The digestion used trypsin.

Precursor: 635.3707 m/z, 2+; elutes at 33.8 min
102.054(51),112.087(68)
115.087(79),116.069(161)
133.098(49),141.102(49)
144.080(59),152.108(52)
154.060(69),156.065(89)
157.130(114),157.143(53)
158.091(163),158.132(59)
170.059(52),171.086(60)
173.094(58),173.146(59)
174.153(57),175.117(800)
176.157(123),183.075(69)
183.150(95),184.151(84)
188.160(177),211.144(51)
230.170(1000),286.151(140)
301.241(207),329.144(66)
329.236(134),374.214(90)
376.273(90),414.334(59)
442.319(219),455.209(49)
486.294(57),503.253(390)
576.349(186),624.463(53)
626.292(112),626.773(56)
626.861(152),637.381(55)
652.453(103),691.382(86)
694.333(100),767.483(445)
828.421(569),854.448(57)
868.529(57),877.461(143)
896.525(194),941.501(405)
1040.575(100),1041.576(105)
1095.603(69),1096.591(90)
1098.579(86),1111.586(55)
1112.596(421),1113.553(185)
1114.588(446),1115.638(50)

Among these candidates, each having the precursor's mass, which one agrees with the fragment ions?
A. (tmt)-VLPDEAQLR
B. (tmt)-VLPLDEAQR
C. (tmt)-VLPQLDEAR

The peptide is (tmt)-VLPLDEAQR (B).

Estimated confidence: 98%
Assignments:
* 230.170 = intact tag
* 175.117 = y1
* 828.421 = y7
* 767.483 = b5
* 941.501 = y8
* 503.253 = y4
* 442.319 = b2
* 301.241 = a1
* 896.525 = b6
* 158.091 = y1-NH3
* 626.861 = precursor-NH3^2
* 286.151 = y2-NH3
* 329.236 = b1
* 652.453 = b4
* 183.150 = internal LP-CO
* 374.214 = y3
* 1095.603 = b8
* 112.087 = Imm-R-NH3
* 329.144 = internal EAQ
* 868.529 = a6
* 624.463 = a4
* 211.144 = internal LP
* 102.054 = Imm-E
* 455.209 = internal PLDE